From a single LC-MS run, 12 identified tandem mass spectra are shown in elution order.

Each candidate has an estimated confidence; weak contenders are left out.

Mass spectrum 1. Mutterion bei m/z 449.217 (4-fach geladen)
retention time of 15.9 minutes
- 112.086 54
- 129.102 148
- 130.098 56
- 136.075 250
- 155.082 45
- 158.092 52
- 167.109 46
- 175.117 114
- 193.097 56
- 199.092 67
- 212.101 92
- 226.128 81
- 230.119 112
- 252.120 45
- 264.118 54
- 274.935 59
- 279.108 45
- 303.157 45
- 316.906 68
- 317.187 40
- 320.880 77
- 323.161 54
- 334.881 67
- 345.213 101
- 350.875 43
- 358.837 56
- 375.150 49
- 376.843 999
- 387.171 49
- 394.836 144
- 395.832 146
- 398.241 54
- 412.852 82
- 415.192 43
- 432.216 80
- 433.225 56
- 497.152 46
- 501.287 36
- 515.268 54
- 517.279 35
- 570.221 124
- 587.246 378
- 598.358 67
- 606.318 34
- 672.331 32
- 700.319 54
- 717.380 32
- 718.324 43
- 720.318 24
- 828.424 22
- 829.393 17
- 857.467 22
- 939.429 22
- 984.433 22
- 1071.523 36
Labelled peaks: 587.246 -> b5 | 136.075 -> imm(Y) | 570.221 -> b5-NH3 | 175.117 -> y1 | 432.216 -> y4 | 199.092 -> b3-H2O++ | 112.086 -> imm(R-NH3) | 700.319 -> b6 | 158.092 -> y1-NH3 | 415.192 -> b3 | 1071.523 -> b9 | 672.331 -> a6 | 828.424 -> b7
First choice: REEGDLKENAGYDAAR (fairly confident)
Chemical formula: C73H116N24O29 | Calculated mass: 1792.8340 Da | Protein: Transcription elongation factor GreA (greA, Q8NRQ9)

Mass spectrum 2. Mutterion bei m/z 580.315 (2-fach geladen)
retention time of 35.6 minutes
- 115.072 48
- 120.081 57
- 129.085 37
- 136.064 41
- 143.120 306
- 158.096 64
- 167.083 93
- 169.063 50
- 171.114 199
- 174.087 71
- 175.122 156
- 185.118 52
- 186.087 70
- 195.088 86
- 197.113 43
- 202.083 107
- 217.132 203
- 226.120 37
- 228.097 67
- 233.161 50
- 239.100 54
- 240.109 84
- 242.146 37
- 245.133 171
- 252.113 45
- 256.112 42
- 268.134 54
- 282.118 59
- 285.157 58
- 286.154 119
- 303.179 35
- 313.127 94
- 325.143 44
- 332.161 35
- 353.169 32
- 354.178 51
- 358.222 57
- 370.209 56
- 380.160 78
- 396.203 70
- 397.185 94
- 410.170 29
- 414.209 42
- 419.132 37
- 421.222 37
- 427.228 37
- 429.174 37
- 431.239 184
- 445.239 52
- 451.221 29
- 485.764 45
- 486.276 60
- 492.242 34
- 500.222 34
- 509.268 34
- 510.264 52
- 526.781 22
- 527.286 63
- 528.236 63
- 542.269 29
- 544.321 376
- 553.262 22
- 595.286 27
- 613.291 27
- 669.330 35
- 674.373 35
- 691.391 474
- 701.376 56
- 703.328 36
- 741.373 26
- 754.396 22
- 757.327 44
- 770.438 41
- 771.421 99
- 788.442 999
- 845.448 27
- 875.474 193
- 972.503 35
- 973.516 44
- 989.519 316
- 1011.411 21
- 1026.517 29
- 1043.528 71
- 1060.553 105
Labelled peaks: 788.442 -> y6 | 691.391 -> y5 | 544.321 -> y4 | 989.519 -> y8 | 143.120 -> a2 | 171.114 -> b2 | 875.474 -> y7 | 431.239 -> y3 | 175.122 -> y1 | 286.154 -> y2-NH3 | 202.083 -> internal-NS | 1060.553 -> y9 | 771.421 -> y6-NH3 | 174.087 -> internal-NS-CO | 1043.528 -> y9-NH3 | 186.087 -> internal-AN | 158.096 -> y1-NH3 | 486.276 -> internal-PFLQ | 285.157 -> b3 | 120.081 -> imm(F) | 370.209 -> internal-LQQ | 268.134 -> b3-NH3 | 354.178 -> b4-H2O | 414.209 -> y3-NH3 | 303.179 -> y2 | 332.161 -> internal-SPF | 674.373 -> y5-NH3 | 972.503 -> y8-NH3
First choice: VANSPFLQQR (confident)
Chemical formula: C51H82N16O15 | Calculated mass: 1158.6146 Da | Protein: Aminoglycoside phosphotransferase domain-containing protein (Cgl1634, Q8NQ20)

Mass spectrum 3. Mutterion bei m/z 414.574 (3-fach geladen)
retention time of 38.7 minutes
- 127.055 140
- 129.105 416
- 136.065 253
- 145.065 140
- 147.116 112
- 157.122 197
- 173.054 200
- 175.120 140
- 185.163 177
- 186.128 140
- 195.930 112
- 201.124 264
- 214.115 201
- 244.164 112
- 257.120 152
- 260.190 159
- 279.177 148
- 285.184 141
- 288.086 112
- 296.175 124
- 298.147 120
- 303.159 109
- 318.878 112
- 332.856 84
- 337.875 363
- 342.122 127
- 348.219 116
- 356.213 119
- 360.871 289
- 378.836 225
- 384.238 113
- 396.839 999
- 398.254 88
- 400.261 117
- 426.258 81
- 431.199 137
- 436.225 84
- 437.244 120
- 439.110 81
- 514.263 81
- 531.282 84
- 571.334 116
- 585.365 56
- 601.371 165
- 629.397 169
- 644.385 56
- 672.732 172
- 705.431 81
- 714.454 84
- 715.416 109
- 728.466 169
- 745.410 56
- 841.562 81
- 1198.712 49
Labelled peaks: 173.054 -> b2 | 629.397 -> y6 | 728.466 -> y7 | 244.164 -> y2 | 288.086 -> b3 | 841.562 -> y8
First choice: DGDILVGKVTPK (fairly confident)
Chemical formula: C55H96N14O18 | Calculated mass: 1240.7027 Da | Protein: DNA-directed RNA polymerase subunit beta (rpoB, Q8NT26)

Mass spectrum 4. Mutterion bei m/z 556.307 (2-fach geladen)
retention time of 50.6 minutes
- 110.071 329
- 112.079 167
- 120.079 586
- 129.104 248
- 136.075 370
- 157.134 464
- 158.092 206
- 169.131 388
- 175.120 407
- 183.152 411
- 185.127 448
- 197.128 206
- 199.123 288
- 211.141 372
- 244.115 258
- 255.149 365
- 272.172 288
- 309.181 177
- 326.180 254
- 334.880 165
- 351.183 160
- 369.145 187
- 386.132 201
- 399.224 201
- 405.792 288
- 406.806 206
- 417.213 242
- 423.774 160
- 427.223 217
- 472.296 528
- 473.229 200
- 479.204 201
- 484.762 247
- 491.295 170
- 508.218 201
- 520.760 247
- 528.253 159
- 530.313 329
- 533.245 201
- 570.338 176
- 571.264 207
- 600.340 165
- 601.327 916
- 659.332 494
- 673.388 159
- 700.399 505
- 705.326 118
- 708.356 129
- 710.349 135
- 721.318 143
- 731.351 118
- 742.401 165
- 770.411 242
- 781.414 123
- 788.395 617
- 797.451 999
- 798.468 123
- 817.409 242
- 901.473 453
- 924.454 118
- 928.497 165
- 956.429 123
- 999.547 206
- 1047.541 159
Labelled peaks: 788.395 -> y7 | 901.473 -> y8 | 183.152 -> a2 | 175.120 -> y1 | 211.141 -> b2 | 530.313 -> y5 | 417.213 -> y4 | 158.092 -> y1-NH3
First choice: IPLEELANGR (confident)
Chemical formula: C48H82N14O16 | Calculated mass: 1110.6033 Da | Protein: 3-oxoacyl-(Acyl-carrier-protein) synthase (Cgl0836, Q8NS46)

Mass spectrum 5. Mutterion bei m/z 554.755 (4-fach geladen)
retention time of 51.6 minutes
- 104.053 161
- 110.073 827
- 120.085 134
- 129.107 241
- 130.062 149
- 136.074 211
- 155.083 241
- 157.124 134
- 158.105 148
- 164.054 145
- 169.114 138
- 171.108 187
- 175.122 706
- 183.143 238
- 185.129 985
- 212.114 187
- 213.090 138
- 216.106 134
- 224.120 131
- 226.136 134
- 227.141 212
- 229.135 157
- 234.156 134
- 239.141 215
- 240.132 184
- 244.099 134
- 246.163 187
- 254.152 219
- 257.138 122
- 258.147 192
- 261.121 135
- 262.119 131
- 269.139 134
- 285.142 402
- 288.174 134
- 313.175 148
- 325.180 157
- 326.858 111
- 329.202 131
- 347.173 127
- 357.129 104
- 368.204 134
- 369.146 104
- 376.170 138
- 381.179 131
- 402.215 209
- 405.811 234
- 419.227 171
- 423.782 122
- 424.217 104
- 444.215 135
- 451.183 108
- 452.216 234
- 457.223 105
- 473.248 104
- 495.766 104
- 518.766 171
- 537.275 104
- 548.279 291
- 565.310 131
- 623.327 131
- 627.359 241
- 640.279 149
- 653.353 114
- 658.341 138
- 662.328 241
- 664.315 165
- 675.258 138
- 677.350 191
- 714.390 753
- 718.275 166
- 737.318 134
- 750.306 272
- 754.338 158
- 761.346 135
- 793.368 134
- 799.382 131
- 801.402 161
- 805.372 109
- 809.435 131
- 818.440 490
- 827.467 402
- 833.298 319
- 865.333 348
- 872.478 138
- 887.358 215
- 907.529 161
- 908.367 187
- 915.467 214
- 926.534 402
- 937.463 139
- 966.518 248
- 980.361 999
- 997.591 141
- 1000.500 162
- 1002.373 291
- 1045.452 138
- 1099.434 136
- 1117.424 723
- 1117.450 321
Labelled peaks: 110.073 -> imm(H) | 1117.424 -> b9 | 175.122 -> y1 | 548.279 -> y4 | 1002.373 -> b8 | 662.328 -> y5 | 887.358 -> b7 | 915.467 -> y8 | 402.215 -> y3-NH3 | 104.053 -> imm(M) | 801.402 -> y7-NH3 | 754.338 -> b6-H2O | 640.279 -> b5-NH3 | 257.138 -> a2
First choice: HFSREDDDDLAPGVNEMIR (fairly confident)
Chemical formula: C92H142N28O34S | Calculated mass: 2214.9964 Da | Protein: DNA-directed RNA polymerase subunit beta (rpoB, Q8NT26)

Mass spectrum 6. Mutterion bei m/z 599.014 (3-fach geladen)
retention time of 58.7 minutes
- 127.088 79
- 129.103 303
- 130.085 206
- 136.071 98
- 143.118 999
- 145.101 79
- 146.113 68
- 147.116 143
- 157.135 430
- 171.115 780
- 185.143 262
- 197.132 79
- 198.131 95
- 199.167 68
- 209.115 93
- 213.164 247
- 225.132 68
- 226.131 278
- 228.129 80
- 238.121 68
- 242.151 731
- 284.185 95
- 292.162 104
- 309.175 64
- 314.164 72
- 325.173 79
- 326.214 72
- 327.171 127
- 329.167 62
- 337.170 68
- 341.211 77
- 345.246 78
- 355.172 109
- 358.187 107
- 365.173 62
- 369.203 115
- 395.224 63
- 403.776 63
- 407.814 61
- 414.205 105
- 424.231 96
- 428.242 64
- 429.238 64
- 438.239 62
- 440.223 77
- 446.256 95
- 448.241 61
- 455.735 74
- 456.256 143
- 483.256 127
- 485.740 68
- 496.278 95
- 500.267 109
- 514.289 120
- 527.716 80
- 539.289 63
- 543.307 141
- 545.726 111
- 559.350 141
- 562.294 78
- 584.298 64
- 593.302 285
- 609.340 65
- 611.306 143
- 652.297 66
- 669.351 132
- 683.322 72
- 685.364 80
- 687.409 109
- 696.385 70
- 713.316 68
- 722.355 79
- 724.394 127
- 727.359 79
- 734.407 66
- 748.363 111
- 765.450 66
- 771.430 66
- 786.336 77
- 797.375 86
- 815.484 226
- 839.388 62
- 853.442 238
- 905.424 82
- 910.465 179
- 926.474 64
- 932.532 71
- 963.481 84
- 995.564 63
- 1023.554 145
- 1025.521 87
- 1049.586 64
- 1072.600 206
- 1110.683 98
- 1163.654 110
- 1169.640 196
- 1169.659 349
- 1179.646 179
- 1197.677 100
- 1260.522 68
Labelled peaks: 143.118 -> a2 | 171.115 -> b2 | 242.151 -> b3 | 1169.659 -> y11 | 129.103 -> y1-H2O | 815.484 -> y7 | 130.085 -> y1-NH3 | 1072.600 -> y10 | 147.116 -> y1 | 559.350 -> y5 | 483.256 -> internal-PGAEK | 687.409 -> y6 | 446.256 -> y4 | 429.238 -> y4-NH3 | 428.242 -> y4-H2O
First choice: GLAIVATPGAEKQIEGIK (fairly confident)
Chemical formula: C80H139N21O25 | Calculated mass: 1794.0251 Da | Protein: Large ribosomal subunit protein bL9 (rplI, Q8NLG1)

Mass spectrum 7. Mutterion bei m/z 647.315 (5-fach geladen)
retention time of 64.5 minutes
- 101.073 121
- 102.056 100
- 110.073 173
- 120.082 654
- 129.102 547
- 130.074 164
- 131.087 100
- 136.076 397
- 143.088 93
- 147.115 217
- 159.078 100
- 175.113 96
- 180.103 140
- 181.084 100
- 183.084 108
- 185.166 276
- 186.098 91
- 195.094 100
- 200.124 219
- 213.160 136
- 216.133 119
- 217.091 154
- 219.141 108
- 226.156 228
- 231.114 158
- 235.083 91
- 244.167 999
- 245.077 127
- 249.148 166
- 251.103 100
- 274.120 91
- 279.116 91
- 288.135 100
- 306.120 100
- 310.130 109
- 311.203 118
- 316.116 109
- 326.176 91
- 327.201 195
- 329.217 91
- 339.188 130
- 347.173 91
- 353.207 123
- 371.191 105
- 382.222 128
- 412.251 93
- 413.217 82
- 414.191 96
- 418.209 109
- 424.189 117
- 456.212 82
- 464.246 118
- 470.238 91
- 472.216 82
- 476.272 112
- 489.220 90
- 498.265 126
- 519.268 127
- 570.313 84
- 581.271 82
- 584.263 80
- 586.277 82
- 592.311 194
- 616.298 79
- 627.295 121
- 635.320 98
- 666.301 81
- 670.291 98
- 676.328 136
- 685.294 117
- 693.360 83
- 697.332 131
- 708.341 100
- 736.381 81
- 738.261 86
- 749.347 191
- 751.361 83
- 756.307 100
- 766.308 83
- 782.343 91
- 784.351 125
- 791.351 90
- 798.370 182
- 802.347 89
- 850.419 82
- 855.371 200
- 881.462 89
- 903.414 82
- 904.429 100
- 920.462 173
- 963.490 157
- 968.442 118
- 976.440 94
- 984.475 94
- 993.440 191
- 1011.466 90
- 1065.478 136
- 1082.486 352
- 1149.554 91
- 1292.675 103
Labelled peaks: 244.167 -> y2 | 120.082 -> imm(F) | 129.102 -> y1-H2O | 136.076 -> imm(Y) | 226.156 -> y2-H2O | 147.115 -> y1 | 592.311 -> y6 | 749.347 -> b7 | 798.370 -> b23+++ | 110.073 -> imm(H) | 676.328 -> y7-NH3 | 216.133 -> b2 | 311.203 -> b3-H2O | 464.246 -> y4 | 418.209 -> internal-AAQF | 102.056 -> imm(E) | 635.320 -> y13-H2O++ | 984.475 -> y10 | 412.251 -> b4-CH4SO | 347.173 -> internal-AQF | 329.217 -> b3 | 693.360 -> y7 | 586.277 -> y12-NH3++
First choice: SKLM[Oxidation]SADEAAQFVNHGDKVGFSGFTGAGYPK (fairly confident)
Chemical formula: C143H214N38O46S | Calculated mass: 3231.5295 Da | Protein: Acetyl-CoA hydrolase (Cgl2569, Q8NMK4)

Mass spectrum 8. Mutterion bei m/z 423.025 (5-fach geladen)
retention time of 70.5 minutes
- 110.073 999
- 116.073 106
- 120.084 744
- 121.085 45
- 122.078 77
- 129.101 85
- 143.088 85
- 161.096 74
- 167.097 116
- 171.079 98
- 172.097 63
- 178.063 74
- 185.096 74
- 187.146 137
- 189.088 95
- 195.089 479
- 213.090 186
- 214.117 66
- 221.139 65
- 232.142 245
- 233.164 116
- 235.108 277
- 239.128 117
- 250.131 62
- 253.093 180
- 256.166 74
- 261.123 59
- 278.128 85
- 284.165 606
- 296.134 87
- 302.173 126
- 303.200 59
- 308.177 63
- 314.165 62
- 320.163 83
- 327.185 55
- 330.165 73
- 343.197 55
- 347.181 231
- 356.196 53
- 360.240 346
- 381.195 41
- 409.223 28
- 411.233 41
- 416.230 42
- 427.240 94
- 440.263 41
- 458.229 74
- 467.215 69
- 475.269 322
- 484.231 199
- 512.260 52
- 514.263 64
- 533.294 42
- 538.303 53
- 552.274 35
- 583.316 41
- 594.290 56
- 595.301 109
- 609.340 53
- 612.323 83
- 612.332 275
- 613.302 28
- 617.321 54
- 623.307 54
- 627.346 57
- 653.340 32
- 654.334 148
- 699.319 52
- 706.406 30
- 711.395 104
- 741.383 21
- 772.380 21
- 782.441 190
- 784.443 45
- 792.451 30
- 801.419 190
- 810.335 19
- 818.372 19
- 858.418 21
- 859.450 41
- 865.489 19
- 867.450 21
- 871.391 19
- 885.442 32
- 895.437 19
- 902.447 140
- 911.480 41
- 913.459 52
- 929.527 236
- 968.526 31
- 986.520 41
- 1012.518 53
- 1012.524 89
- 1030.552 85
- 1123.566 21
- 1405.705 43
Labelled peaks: 110.073 -> imm(H) | 120.084 -> imm(F) | 284.165 -> b3-H2O | 360.240 -> y3 | 475.269 -> y4 | 782.441 -> y7 | 302.173 -> b3 | 595.301 -> y5-NH3 | 711.395 -> y6 | 171.079 -> b2-H2O | 189.088 -> b2 | 1012.524 -> y18++ | 1030.552 -> y9 | 320.163 -> internal-TFA | 612.323 -> y5 | 458.229 -> y4-NH3 | 308.177 -> internal-IGH | 627.346 -> b6 | 609.340 -> b6-H2O | 356.196 -> y6++ | 121.085 -> imm(F) iso1 | 911.480 -> y8-H2O | 409.223 -> internal-IGHT | 741.383 -> b14-H2O++ | 867.450 -> b16-H2O++
First choice: STILPDFIGHTFAVHDGRK (confident)
Chemical formula: C96H147N27O27 | Calculated mass: 2110.0960 Da | Protein: Small ribosomal subunit protein uS19 (rpsS, P66482)

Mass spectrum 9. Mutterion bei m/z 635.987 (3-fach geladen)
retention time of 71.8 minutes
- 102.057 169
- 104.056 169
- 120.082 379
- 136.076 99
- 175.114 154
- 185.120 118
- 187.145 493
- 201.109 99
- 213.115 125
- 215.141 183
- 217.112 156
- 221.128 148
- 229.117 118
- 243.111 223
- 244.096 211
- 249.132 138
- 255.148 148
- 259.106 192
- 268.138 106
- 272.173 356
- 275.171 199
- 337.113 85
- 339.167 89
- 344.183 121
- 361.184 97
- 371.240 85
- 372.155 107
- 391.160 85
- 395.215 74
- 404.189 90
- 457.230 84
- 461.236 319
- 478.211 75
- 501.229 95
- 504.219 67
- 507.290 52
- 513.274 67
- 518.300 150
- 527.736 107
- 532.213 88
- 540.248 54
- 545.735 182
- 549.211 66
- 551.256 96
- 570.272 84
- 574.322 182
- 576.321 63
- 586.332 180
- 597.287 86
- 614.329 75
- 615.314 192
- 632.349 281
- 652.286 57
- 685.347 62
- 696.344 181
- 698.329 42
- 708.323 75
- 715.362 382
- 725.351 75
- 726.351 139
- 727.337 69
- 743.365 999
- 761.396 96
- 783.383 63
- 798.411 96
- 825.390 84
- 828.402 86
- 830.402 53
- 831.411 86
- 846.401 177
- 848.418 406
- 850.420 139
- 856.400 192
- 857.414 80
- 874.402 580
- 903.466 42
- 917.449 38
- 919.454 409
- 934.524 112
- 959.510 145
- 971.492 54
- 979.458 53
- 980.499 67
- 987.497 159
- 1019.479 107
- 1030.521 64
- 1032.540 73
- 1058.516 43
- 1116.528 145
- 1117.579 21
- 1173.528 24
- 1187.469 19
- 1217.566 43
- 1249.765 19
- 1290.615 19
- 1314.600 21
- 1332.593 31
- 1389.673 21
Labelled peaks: 743.365 -> b6 | 874.402 -> b7 | 919.454 -> y8 | 848.418 -> y7 | 120.082 -> imm(F) | 272.173 -> y2 | 632.349 -> y5 | 615.314 -> y5-NH3 | 856.400 -> b7-H2O | 586.332 -> a5 | 987.497 -> b8 | 518.300 -> y4 | 255.148 -> y2-NH3 | 726.351 -> b6-NH3 | 268.138 -> b2-NH3 | 361.184 -> internal-NFV | 761.396 -> y6 | 831.411 -> y7-NH3 | 371.240 -> y3 | 391.160 -> internal-ENF | 857.414 -> b15-H2O++ | 614.329 -> b5 | 725.351 -> b6-H2O | 1032.540 -> y9 | 830.402 -> y7-H2O | 1058.516 -> b9
First choice: QRDTLEMIASENFVPR (confident)
Chemical formula: C81H132N24O27S | Calculated mass: 1904.9414 Da | Protein: Serine hydroxymethyltransferase (glyA, Q93PM7)
Likely interfering peptide: TLEENQLVEFEIGEGAK (3+), giving 275.171 -> y3 | 344.183 -> b3 | 461.236 -> y5 | 828.402 -> b7

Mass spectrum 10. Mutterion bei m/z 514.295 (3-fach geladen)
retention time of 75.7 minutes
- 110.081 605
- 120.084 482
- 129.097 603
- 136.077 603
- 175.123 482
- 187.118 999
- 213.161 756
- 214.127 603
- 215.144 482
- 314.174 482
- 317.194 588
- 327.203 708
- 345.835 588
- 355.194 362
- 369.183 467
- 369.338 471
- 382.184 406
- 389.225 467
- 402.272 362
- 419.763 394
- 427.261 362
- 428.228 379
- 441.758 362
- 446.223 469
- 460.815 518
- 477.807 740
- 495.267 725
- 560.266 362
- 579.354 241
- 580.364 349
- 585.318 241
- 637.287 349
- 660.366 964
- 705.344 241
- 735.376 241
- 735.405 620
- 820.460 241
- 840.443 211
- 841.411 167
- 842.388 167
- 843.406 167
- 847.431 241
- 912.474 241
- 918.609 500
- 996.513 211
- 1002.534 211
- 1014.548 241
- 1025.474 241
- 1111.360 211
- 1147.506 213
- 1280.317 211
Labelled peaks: 660.366 -> y6 | 213.161 -> b2 | 327.203 -> b3 | 317.194 -> y3 | 428.228 -> y4-H2O | 579.354 -> b6-NH3 | 1002.534 -> y10
First choice: VLNVIGVGETLEAAR (fairly confident)
Chemical formula: C67H117N19O22 | Calculated mass: 1539.8621 Da | Protein: Phosphoribosylamine--glycine ligase (purD, Q8NMH3)

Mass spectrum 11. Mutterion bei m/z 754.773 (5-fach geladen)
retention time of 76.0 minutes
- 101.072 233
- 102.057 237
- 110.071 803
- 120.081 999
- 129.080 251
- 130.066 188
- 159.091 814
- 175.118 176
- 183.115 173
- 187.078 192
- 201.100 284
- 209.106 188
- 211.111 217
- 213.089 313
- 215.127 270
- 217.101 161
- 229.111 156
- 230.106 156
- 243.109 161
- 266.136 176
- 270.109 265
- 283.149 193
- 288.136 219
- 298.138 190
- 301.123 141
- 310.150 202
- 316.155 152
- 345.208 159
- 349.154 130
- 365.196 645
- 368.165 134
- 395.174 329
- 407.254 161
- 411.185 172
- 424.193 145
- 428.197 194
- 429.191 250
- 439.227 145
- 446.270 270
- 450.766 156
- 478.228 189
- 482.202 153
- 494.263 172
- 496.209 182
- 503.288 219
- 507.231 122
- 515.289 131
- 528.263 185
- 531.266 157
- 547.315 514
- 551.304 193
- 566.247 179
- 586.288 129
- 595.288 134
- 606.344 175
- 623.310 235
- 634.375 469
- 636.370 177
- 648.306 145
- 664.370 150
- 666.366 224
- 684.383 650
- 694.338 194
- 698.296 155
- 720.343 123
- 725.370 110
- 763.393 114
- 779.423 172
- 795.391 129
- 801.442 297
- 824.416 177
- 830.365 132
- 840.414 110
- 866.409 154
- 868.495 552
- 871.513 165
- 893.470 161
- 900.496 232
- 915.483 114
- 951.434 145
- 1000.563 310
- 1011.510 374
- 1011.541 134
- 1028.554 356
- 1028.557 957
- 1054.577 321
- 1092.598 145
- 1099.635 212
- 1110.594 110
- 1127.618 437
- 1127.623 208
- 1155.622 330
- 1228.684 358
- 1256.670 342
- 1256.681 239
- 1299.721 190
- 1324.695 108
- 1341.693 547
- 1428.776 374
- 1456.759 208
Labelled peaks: 120.081 -> imm(F) | 1028.557 -> b9 | 159.091 -> imm(W) | 110.071 -> imm(H) | 684.383 -> y6 | 365.196 -> b3 | 868.495 -> y8 | 1341.693 -> y12 | 547.315 -> y5 | 634.375 -> b5 | 1256.670 -> b11 | 1155.622 -> y10 | 1054.577 -> y9 | 1000.563 -> a9 | 215.127 -> y4-NH3++ | 446.270 -> y4 | 270.109 -> internal-PDG | 666.366 -> y6-H2O | 211.111 -> b2-NH3 | 1099.635 -> a10 | 1127.623 -> b10 | 1456.759 -> b13 | 310.150 -> internal-AHT | 298.138 -> internal-PAE | 175.118 -> y1 | 1011.541 -> b9-NH3 | 1110.594 -> b10-NH3
First choice: LNHLRPPAEVEAEQFPDGWNQGETWLAHTTLGR (fairly confident)
Chemical formula: C168H249N49O51 | Calculated mass: 3768.8397 Da | Protein: DNA-directed RNA polymerase subunit beta' (rpoC, Q8NT25)

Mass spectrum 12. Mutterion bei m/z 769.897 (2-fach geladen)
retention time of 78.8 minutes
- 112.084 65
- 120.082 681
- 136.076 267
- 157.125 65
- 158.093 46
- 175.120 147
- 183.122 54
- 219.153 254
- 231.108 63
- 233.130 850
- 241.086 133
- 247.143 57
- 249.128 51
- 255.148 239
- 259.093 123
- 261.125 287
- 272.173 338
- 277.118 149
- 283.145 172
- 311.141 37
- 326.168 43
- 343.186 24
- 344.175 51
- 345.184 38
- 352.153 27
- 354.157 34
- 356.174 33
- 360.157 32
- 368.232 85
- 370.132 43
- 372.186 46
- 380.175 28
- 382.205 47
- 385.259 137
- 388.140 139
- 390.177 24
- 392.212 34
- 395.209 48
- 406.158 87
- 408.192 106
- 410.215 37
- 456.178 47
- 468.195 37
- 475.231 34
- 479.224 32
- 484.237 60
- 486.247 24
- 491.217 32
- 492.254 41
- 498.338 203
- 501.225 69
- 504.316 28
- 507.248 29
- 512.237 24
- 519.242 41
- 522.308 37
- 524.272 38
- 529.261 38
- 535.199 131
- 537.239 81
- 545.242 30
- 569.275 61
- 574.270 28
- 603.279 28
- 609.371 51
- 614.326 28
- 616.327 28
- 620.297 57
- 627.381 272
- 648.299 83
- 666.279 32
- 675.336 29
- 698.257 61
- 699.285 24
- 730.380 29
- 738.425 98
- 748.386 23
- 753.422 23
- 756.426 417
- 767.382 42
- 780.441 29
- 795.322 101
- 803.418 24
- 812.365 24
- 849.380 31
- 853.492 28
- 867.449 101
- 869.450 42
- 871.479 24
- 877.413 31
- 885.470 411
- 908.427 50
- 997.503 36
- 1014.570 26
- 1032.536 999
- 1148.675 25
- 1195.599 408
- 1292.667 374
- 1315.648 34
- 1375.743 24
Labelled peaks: 1032.536 -> y8 | 233.130 -> internal-PY-CO | 120.082 -> imm(F) | 756.426 -> y6 | 885.470 -> y7 | 1195.599 -> y9 | 1292.667 -> y10 | 272.173 -> y2 | 261.125 -> internal-PY | 627.381 -> y5 | 136.076 -> imm(Y) | 219.153 -> a2 | 255.148 -> y2-NH3 | 498.338 -> y4 | 283.145 -> internal-YF-CO | 277.118 -> internal-FE | 175.120 -> y1 | 385.259 -> y3 | 259.093 -> internal-EE | 408.192 -> internal-PYF | 795.322 -> internal-PYFEEE | 867.449 -> y7-H2O | 738.425 -> y6-H2O | 406.158 -> internal-FEE | 368.232 -> y3-NH3 | 537.239 -> internal-PYFE | 247.143 -> b2 | 609.371 -> y5-H2O | 158.093 -> y1-NH3 | 311.141 -> internal-YF | 666.279 -> internal-PYFEE
First choice: FVPYFEEEILPR (confident)
Chemical formula: C75H107N15O20 | Calculated mass: 1537.7817 Da | Protein: 2,3-bisphosphoglycerate-dependent phosphoglycerate mutase (gpmA, Q8NTA5)

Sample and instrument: The sample was sourced from Corynebacterium glutamicum ATCC 13032. The study examines how the soil bacterium Corynebacterium glutamicum adjusts its proteome to iron limitation during growth in glucose minimal medium. Wild-type cells were grown with regular (36 µM) or low (1 µM) iron in biological triplicates, with technical replicates, and harvested in late exponential phase. They were analysed by shotgun nanoLC-MS/MS and SWATH-MS quantification. The sample: strain: ATCC 13032; genotype: wild type; material: cells; medium: glucose minimal medium; time: late exponential phase; treatment: regular iron; dose: 36 µM iron. Cleavage enzyme: trypsin. Instrument for these spectra: TripleTOF 6600.